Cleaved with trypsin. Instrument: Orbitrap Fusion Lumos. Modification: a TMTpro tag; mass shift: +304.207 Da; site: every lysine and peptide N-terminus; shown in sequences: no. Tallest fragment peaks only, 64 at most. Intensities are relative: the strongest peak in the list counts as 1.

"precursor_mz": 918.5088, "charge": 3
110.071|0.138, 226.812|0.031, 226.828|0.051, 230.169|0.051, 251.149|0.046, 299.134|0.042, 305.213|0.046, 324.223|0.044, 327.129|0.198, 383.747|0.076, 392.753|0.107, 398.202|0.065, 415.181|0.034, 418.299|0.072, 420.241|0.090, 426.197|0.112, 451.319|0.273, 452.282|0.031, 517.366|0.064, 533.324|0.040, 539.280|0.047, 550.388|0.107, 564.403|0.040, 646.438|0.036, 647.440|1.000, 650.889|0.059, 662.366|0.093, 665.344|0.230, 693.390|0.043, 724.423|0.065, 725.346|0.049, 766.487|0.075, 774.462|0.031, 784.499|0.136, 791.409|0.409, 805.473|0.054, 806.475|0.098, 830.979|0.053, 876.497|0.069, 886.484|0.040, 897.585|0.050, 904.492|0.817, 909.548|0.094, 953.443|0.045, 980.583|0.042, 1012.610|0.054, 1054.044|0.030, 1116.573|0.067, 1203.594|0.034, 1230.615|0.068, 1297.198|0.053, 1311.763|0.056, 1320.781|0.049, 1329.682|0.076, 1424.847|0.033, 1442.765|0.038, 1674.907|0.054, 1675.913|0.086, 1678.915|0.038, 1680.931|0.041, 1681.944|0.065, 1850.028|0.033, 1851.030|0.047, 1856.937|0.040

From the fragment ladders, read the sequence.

Precursor m/z 918.5088 at 3+ works out to 2752.505 Da neutral mass.

Reading the y ions from the C-terminus, with water plus a proton (19.018) as the start:
y1 451.319: +432.301 = K(+304.21)
y2 550.388: +99.069 = V
y3 647.440: +97.052 = P
y4 784.499: +137.059 = H
y5 897.585: +113.086 = L/I
y6 1012.610: +115.025 = D
y ion 1311.763: +299.153 = a mass that would fit L/I + W
y ion 1424.847: +113.084 = L/I
y ion 1850.028: +425.181 = a stretch of undetermined residues
MH+ exceeds the last y ion by 903.48, corresponding to a stretch of undetermined residues

With a proton (1.007) as the starting point, the b ladder from the N-terminus reads:
b1 420.241: +419.234 = D with the terminal +304.21
b2 533.324: +113.083 = L/I
b3 662.366: +129.042 = E
b4 791.409: +129.043 = E
b5 904.492: +113.083 = L/I
b7 1116.573: +212.081 = a mass that would fit D + P
b8 1230.615: +114.042 = N
b9 1329.682: +99.067 = V
b10 1442.765: +113.083 = L/I
b ion 1856.937: +414.172 = a stretch of undetermined residues

So far the sequence reads DLEEL(212.081 Da)NVL(299.153 Da)DLHPVK, with masses in place of the unread parts. I and L are not distinguished.

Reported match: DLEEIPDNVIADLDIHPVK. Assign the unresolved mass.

212.081 Da is PD, whose residues add up to 212.080.
299.153 Da is ADL, whose residues add up to 299.148.
Its calculated mass is 2752.514 Da, and the precursor gives 2752.505.

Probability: 0.99
Peak annotations:
immonium H	110.07
int. IH	251.15
tag ion	305.21
y3^2+	324.22
int. PDN	327.13
y4^2+	392.75
int. ADLD	415.18
b1	420.24
int. PDNV	426.20
y1	451.32
b2	533.32
int. PDNVI	539.28
y2	550.39
y3	647.44
b3	662.37
y4-H2O	766.49
y4	784.50
b4	791.41
a5	876.50
b5-H2O	886.48
y5	897.59
b5	904.49
y6	1012.61
b16^2+	1054.04
b7	1116.57
b8	1230.62
y9	1311.76
b9	1329.68
y10	1424.85
b10	1442.77
y14	1850.03
y14 M+1	1851.03
b14	1856.94